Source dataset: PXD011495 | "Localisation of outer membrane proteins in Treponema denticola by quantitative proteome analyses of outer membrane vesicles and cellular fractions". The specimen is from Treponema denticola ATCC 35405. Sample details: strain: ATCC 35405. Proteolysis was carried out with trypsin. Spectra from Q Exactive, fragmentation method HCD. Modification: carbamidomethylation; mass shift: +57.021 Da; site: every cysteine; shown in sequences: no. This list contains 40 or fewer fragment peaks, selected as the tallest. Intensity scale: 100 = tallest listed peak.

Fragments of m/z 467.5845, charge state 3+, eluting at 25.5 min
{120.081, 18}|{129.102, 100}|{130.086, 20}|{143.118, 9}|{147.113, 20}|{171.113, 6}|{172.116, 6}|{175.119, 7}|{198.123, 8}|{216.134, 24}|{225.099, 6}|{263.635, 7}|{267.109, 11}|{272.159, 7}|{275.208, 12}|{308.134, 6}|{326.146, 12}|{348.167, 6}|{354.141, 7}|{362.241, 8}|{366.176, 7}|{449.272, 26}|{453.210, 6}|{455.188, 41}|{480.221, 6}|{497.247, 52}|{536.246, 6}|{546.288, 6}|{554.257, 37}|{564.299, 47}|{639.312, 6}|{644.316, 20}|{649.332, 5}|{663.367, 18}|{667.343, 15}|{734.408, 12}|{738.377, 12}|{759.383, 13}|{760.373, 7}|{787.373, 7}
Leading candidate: TSHEVLAVDSSKK
Probability: 0.99
Calculated mass: 1399.7307 Da
Mass error: +0.7 ppm
Intensity explained: 75%
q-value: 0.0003
Organism: Treponema denticola
Neutral mass: 1399.732 Da
Order taken from the database: T1-H3
Annotation: 129.102 y1-H2O | 130.086 y1-NH3 | 143.118 int. AV-CO | 147.113 y1 | 171.113 int. AV | 216.134 y4-H2O²⁺ | 225.099 int. SH | 267.109 int. HE | 275.208 y2 | 308.134 b3-H2O | 326.146 b3 | 348.167 int. HEV-H2O | 354.141 int. SHE | 362.241 y3 | 366.176 int. HEV | 449.272 y4 | 453.210 int. SHEV | 455.188 b4 | 536.246 b5-H2O | 546.288 y5-H2O | 554.257 b5 | 564.299 y5 | 649.332 b6-H2O | 663.367 y6 | 667.343 b6 | 734.408 y7 | 738.377 b7